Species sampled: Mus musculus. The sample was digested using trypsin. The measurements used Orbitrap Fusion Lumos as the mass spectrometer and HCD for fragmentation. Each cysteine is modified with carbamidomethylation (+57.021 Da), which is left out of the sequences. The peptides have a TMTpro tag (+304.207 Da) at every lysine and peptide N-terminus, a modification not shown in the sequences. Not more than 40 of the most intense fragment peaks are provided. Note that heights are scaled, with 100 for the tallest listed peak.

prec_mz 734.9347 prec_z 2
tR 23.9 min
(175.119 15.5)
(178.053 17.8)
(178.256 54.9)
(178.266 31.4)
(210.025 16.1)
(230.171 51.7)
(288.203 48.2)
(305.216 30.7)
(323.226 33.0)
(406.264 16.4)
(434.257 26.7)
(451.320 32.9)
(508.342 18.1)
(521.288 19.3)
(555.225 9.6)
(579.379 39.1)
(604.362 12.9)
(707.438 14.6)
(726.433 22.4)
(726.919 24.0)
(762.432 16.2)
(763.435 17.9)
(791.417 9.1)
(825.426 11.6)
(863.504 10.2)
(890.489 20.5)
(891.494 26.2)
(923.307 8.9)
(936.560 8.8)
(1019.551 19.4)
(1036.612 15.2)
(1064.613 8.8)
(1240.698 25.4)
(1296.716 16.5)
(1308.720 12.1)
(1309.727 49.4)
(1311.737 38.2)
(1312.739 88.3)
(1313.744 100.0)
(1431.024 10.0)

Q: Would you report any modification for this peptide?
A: Nope.

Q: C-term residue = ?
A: The residue is lysine (K).

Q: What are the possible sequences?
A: ESLQQGAK - strong

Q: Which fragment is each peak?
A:
451.320: y1
579.379: y3
707.438: y4
434.257: b1
521.288: b2
762.432: b4
890.489: b5
406.264: a1
305.216: tag ion

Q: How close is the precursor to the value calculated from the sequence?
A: With a calculated m/z of 734.9344, the error comes to +0.4 ppm.

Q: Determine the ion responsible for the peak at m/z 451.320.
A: The identity of the m/z 451.320 peak is y1: the last residue (K), charge 1+.